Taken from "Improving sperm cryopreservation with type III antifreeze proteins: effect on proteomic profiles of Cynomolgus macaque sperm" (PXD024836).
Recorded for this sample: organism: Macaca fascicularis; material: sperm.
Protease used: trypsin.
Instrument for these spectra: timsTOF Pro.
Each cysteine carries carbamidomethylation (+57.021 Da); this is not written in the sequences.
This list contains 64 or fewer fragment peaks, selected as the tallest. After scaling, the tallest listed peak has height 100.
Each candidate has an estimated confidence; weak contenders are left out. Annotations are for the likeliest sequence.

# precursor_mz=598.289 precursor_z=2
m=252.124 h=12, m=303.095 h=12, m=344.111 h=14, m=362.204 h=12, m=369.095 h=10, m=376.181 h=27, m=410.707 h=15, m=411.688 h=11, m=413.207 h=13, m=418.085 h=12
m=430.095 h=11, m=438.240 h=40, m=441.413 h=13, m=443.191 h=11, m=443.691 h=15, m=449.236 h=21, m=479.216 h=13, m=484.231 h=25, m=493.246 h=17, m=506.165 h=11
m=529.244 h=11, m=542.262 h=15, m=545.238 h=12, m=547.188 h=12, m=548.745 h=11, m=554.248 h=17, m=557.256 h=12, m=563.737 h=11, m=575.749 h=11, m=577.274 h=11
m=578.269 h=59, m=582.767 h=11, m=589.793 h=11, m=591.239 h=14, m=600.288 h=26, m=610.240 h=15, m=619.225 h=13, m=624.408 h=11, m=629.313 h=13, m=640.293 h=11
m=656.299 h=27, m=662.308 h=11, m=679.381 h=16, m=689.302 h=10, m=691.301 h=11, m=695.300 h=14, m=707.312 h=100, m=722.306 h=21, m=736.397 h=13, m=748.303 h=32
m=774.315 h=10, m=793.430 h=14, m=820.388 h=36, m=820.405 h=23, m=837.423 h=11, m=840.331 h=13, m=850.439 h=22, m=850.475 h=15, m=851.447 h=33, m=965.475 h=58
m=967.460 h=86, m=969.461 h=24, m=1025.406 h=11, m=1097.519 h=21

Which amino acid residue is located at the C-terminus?
Arginine, symbol R.

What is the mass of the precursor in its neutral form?
Applying (m/z − 1.00728) × 2 yields 1194.563 Da.

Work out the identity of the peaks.
449.236: y3+, 578.269: y4+, 707.312: y5+, 820.405: y6+, 410.707: y6++, 967.460: y7+, 484.231: y7++, 548.745: y8++, 376.181: b3+, 689.302: y5-H2O+, 600.288: b5-H2O+

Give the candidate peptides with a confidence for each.
VEFLEEHHR
Est. probability: 98%

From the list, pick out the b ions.
b3.